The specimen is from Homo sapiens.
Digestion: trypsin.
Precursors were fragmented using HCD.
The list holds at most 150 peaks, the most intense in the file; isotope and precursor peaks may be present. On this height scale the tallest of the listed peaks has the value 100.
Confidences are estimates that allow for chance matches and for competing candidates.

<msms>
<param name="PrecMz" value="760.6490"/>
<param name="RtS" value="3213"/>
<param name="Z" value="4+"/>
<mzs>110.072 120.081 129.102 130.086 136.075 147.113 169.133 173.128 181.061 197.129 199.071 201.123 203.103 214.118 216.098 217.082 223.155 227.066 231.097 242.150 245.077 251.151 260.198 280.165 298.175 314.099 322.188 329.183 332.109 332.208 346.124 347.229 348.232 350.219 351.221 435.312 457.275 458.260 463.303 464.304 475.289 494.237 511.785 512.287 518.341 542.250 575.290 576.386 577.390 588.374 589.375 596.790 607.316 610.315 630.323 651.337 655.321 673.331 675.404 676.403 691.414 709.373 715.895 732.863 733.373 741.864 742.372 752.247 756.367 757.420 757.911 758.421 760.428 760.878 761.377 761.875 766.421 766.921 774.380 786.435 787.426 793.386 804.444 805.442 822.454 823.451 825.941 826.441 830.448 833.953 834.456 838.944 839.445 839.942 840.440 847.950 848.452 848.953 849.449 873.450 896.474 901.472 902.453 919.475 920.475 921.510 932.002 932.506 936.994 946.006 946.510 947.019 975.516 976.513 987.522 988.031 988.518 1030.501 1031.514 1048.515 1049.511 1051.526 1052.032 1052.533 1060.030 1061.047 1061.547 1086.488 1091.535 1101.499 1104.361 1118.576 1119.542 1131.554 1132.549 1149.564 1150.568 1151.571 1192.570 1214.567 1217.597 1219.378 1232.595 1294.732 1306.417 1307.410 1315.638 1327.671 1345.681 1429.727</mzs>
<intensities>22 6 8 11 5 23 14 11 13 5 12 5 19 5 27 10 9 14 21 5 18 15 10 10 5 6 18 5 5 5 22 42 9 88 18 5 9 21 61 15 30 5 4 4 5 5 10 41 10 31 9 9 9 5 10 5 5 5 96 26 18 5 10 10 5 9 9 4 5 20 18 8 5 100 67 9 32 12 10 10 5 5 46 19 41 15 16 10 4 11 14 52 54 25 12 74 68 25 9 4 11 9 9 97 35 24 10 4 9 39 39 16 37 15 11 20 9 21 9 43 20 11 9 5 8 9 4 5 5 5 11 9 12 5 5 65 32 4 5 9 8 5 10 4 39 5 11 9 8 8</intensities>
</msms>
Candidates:
1) LVHILN(deam)MVTGTIHTYPVTEDESLQSLK [99%]
Modifications: deamidation on N6 | Chemical formula: C135H219N33O44S | Calculated mass: 3038.5634 Da | Precursor mass error: +1.1 ppm | Intensity explained: 75% | Bond coverage: 21 of 26 | Source protein: Inhibitor of nuclear factor kappa-B kinase subunit beta (IKBKB, O14920) | Organism: Homo sapiens | Observed mass: 3038.567 Da
Labelled peaks:
y1	147.113
y2	260.198
y3	347.229
y4	475.289
y5	588.374
y6	675.404
y7	804.444
y8	919.475
y9	1048.515
y10	1149.564
y10(2+)	575.290
y12	1345.681
y19(2+)	1060.030
y22(2+)	1232.595
b3	350.219
b4	463.303
b5	576.386
b6	691.414
b7	822.454
b9(2+)	511.785
b13(2+)	715.895
b14(2+)	766.421
b15(2+)	847.950
b16(2+)	896.474
b17(2+)	946.006
b19(2+)	1061.047
b20(2+)	1118.576
y1-H2O	129.102
y1-NH3	130.086
y4-H2O	457.275
y4-NH3	458.260
y7-H2O	786.435
y7-NH3	787.426
y8-H2O	901.472
y8-NH3	902.453
y9-H2O	1030.501
y10-H2O	1131.554
y12-H2O	1327.671
y19-NH3(2+)	1051.526
b3-H2O	332.208
b14-H2O(2+)	757.420
b14-NH3(2+)	757.911
b15-H2O(2+)	838.944
b17-H2O(2+)	936.994
b18-H2O(2+)	987.522
b18-NH3(2+)	988.031
b22-H2O(2+)	1217.597
internal PV-CO	169.133
internal VT-CO	173.128
internal PV	197.129
internal ES-H2O	199.071
internal VT	201.123
internal TE-CO	203.103
internal QS	216.098
internal ES	217.082
internal HI-CO	223.155
internal ED-H2O	227.066
internal TE	231.097
internal LQ	242.150
internal ED	245.077
internal HI	251.151
internal PVT-H2O	280.165
internal PVT	298.175
internal DES-H2O	314.099
internal SLQ	329.183
internal DES	332.109
internal TED	346.124
internal PVTED	542.250
immonium H	110.072
immonium Y	136.075
y3 isotope	348.232
b3 isotope	351.221
b4 isotope	464.304
b9(2+) isotope	512.287
b5 isotope	577.390
y5 isotope	589.375
y6 isotope	676.403
b14(2+) isotope	766.921
y7 isotope	805.442
b7 isotope	823.451
b15-H2O(2+) isotope	839.445
b15-H2O(2+) 2nd isotope	839.942
b15-H2O(2+) 3rd isotope	840.440
b15(2+) isotope	848.452
b15(2+) 2nd isotope	848.953
b15(2+) 3rd isotope	849.449
y8 isotope	920.475
b17(2+) isotope	946.510
b17(2+) 2nd isotope	947.019
y9 isotope	1049.511
y19-NH3(2+) isotope	1052.032
y19-NH3(2+) 2nd isotope	1052.533
b19(2+) isotope	1061.547
y10-H2O isotope	1132.549
y10 isotope	1150.568
y10 2nd isotope	1151.571